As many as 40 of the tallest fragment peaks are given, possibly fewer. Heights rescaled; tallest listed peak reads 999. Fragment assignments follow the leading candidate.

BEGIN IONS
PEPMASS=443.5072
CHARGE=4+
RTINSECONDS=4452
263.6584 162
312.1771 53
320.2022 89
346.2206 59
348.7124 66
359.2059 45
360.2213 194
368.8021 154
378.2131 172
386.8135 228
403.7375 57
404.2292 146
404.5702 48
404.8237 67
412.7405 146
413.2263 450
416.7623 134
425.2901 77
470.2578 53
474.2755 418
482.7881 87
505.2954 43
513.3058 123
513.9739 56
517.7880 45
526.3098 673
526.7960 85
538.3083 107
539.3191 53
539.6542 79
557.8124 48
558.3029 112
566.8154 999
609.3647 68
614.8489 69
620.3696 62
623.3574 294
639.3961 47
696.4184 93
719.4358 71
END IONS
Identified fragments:
- y2 +RH, 312.1771
- y3 +T, 413.2263
- y4 +I, 526.3098
- y4++, 263.6584
- y5 +L, 639.3961
- y5++, 320.2022
- y6 +G, 696.4184
- y6++, 348.7124
- y7++ +Q, 412.7405
- y8++ +D, 470.2578
- y9++ +I, 526.7960
- b6, 620.3696
- b7 +V, 719.4358
- b7++, 360.2213
- b8++ +I, 416.7623
- b9++ +D, 474.2755
- b10++ +Q, 538.3083
- b10+++, 359.2059
- b11++ +G, 566.8154
- b11+++, 378.2131
- b12++ +L, 623.3574
- b15+++ +ITR, 539.3191
- y7-H2O++, 403.7375
- y7-NH3++, 404.2292
- y9-H2O++, 517.7880
- b11-H2O++, 557.8124
- b11-NH3++, 558.3029
- b12-NH3++, 614.8489
- b15+++ isotope, 539.6542
Ranked matches: {"HRVVGAVIDQGLITRH": "99%"}
Mods: none | Calculated mass: 1770.0013 Da | Mass error: -0.9 ppm | Cleavages seen: 10 of 15 | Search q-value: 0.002 | Neutral mass: 1770.000 Da | Order not shown by the fragments: H1-A6

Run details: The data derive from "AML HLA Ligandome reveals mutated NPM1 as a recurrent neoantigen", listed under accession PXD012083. Sample species: Homo sapiens. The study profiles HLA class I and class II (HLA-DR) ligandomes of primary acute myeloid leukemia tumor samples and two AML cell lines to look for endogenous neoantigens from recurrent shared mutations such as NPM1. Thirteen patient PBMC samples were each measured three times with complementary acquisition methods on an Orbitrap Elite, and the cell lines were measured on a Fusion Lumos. Sample conditions: material: peripheral blood mononuclear cells; clinical group: acute myeloid leukemia; extract: HLA-bound peptides (immunoprecipitation). The samples were not digested with a protease. Fragmentation by CID.